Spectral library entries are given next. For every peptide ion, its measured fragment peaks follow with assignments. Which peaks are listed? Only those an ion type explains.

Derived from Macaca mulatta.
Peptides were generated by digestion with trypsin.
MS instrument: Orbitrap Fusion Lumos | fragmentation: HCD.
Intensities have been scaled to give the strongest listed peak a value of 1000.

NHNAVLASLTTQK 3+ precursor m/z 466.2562
#1 129.102 237 y1-18
#2 147.112 105 y1
#3 252.109 297 b2
#4 257.160 99 y2-18
#5 258.145 83 y2-17
#6 275.172 124 y2
#7 366.153 174 b3
#8 376.219 219 y3
#9 420.163 106 b4-17
#10 437.190 878 b4
#11 477.267 437 y4
#12 508.265 115 a5
#13 519.230 138 b5-17
#14 536.258 1000 b5
#15 590.349 195 y5
#16 632.316 72 b6-17
#17 649.342 330 b6
#18 659.371 96 y6-18
#19 677.383 561 y6
#20 720.382 96 b7
#21 730.411 103 y7-18
#22 748.421 493 y7
#23 789.398 86 b8-18
#24 843.493 71 y8-18
#25 861.501 169 y8
Est. probability: 99%

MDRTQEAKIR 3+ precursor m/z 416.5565
#1 175.119 354 y1
#2 200.141 77 y3-17^2
#3 208.653 86 y3^2
#4 244.172 406 y4^2
#5 288.204 524 y2
#6 381.164 85 b6^2
#7 410.879 145 precursor-17^3
#8 487.336 638 y4
#9 492.784 96 y8-17^2
#10 501.296 267 y8^2
#11 549.805 113 y9-18^2
#12 550.301 522 y9-17^2
#13 558.812 1000 y9^2
#14 616.381 297 y5
#15 632.286 179 b5
#16 733.331 195 a6
#17 761.326 224 b6
Est. probability: 99%

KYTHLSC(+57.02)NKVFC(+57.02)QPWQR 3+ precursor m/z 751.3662
#1 175.119 112 y1
#2 226.118 50 internal QP
#3 239.115 108 internal TH
#4 243.145 54 internal NK
#5 247.145 71 internal VF
#6 292.166 74 b2
#7 352.198 67 internal THL
#8 393.214 53 b3
#9 530.272 104 b4
#10 558.271 106 b9-17^2
#11 566.783 147 b9^2
#12 569.288 58 y4-17
#13 586.311 469 y4
#14 607.313 117 b10-18^2
#15 616.319 187 b10^2
#16 643.356 125 b5
#17 689.850 69 b11^2
#18 714.370 160 y5
#19 745.693 144 precursor-17^3
#20 746.029 221 precursor-17^3+i
#21 805.376 125 y12^2
#22 805.874 137 y12^2+i
#23 861.915 158 y13^2
#24 874.401 376 y6
#25 930.443 150 y14^2
#26 980.967 181 y15^2
#27 987.438 54 b8-17
#28 1004.456 153 b8
#29 1021.470 1000 y7
#30 1120.536 354 y8
#31 1132.560 80 b9
#32 1609.731 57 y12
#33 1610.729 64 y12+i
Est. probability: 99%